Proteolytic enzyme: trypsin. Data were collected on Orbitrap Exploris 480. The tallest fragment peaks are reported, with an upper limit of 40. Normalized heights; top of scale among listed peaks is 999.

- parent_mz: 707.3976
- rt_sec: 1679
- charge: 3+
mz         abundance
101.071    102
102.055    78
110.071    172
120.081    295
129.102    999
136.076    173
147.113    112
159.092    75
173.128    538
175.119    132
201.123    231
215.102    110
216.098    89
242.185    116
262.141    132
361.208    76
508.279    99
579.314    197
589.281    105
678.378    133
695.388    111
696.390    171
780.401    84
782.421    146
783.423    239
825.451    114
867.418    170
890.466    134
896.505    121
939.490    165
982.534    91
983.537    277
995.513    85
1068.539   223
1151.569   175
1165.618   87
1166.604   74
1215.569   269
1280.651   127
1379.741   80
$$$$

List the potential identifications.
IKVTWLVDGLKSEELYAR, probability 99%

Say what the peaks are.
102.055 imm. E
136.076 imm. Y
159.092 imm. W
175.119 y_1
242.185 b_2
867.418 y_7
890.466 y_15^2
995.513 y_8
1165.618 y_10
1280.651 y_11
Apparently also in the isolation window: TVM[+15.9949]ENFVAFVDK (2+), giving y_1 147.113, b_2 201.123, y_2 262.141, y_3 361.208, y_4 508.279, y_5 579.314, y_6 678.378, y_7 825.451, y_8 939.490, y_9 1068.539, y_10 1215.569